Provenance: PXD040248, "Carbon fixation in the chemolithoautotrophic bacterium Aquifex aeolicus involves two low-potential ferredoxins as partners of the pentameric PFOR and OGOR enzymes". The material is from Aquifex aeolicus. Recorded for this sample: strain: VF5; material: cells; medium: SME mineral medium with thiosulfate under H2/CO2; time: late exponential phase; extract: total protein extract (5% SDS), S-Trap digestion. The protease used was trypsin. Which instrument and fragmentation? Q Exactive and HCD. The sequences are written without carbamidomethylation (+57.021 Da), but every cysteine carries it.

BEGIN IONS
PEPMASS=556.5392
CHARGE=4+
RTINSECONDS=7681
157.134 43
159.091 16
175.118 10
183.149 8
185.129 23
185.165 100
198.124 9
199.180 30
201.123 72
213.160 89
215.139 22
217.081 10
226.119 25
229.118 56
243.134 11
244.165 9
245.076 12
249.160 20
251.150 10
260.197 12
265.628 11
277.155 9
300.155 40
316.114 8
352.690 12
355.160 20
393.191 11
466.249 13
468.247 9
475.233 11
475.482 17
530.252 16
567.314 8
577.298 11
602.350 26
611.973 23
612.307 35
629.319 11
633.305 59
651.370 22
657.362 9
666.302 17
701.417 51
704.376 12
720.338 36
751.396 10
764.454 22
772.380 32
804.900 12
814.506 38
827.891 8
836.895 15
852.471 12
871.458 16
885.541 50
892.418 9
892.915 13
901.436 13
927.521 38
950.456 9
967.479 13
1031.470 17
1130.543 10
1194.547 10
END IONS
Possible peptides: {"IVIPQEIVHYSEWVHAM(ox)R": "99%"}
PTMs: oxidation on M17
Chemical formula: C102H155N27O27S
Calculated mass: 2222.1306 Da
Share of listed intensity explained: 41%
Protein match: Heterodisulfide reductase subunit B (aq_392, O66713)
Residues the ladder does not order: I1-V2, P4-Q5, I7-V8, S11-W13, A16-M17
Assigned peaks: 185.165: a2; 213.160: b2; 633.305: y15³⁺; 772.380: y12²⁺; 355.160: int(PQE); 1031.470: y8; 475.482: y15⁴⁺ isotope; 666.302: y10²⁺; 159.091: immonium W; 530.252: y4; 836.895: y13²⁺; 466.249: y4-CH4SO; 892.915: y14-NH3²⁺ isotope; 967.479: y8-CH4SO; 704.376: int(PQEIVH); 804.900: y13-CH4SO²⁺; 393.191: y3; 475.233: y15⁴⁺; 265.628: y4²⁺; 629.319: y5; 1194.547: y9; 1130.543: y9-CH4SO; 175.118: y1; 751.396: y6-CH4SO; 468.247: int(IPQE); 892.418: y14-NH3²⁺; 827.891: y13-H2O²⁺; 567.314: int(PQEIV)